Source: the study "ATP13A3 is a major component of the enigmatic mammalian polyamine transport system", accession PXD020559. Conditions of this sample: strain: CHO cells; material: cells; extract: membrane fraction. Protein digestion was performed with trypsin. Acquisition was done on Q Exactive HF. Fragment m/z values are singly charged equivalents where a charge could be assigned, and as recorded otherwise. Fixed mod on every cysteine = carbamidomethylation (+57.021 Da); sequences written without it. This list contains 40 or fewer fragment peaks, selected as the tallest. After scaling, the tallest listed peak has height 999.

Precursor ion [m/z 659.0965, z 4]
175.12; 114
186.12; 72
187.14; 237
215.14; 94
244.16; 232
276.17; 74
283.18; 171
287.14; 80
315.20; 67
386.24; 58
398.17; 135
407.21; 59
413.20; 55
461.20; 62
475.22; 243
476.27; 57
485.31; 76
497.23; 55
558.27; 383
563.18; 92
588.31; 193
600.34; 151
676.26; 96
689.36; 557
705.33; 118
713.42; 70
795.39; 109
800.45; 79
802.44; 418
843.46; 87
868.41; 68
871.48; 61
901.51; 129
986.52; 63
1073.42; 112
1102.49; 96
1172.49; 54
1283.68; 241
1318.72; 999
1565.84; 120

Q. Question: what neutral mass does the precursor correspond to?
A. 2632.357 Da, which is the difference m/z − 1.00728 multiplied by 4.

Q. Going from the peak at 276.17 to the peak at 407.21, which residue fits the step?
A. A residue mass of 131.04, that of methionine (M), matches the observed gap of 131.04.

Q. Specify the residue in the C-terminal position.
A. That is lysine (K).

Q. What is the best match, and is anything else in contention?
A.
1. FKMPSFGVSSPGKPTVDASLDVAAPK (0.99)

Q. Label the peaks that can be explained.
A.
244.16 → y2
276.17 → b2
283.18 → internal PGK
315.20 → y3
386.24 → y4
407.21 → b3
413.20 → internal PTVD
485.31 → y5
600.34 → y6
713.42 → y7
795.39 → b7
800.45 → y8
871.48 → y9
986.52 → y10
1283.68 → y13
1565.84 → y16

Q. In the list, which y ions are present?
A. y2, y3, y4, y5, y6, y7, y8, y9, y10, y13 and y16.

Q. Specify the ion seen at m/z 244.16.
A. The identity of the m/z 244.16 peak is y2: the last 2 residues (PK), charge 1+.